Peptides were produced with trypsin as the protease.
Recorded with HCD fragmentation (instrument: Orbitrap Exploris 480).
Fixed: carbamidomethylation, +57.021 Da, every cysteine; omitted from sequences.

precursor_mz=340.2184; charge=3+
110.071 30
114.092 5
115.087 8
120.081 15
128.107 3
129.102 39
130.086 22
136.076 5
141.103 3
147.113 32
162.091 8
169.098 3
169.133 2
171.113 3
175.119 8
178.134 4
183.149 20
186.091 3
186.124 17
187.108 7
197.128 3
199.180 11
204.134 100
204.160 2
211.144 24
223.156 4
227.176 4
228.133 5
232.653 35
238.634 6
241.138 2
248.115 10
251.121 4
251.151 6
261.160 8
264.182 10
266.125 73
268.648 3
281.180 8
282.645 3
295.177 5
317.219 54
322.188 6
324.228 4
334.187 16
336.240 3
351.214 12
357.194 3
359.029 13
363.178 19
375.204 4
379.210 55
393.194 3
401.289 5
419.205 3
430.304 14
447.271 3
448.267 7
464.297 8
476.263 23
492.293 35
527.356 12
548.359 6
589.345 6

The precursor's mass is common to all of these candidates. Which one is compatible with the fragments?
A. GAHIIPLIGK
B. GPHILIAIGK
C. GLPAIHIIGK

GAHIIPLIGK, choice A.

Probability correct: 99%
Explained peaks:
* 147.113 = y1
* 204.134 = y2
* 317.219 = y3
* 430.304 = y4
* 527.356 = y5
* 264.182 = y5²⁺
* 266.125 = b3
* 379.210 = b4
* 492.293 = b5
* 589.345 = b6
* 295.177 = b6²⁺
* 129.102 = y1-H2O
* 130.086 = y1-NH3
* 186.124 = y2-H2O
* 187.108 = y2-NH3
* 248.115 = b3-H2O
* 351.214 = a4
* 464.297 = a5
* 171.113 = int. IG
* 183.149 = int. IP-CO
* 199.180 = int. II-CO
* 211.144 = int. IP
* 223.156 = int. HI-CO
* 227.176 = int. II
* 251.151 = int. HI
* 322.188 = int. AHI
* 324.228 = int. IIP
* 110.071 = imm H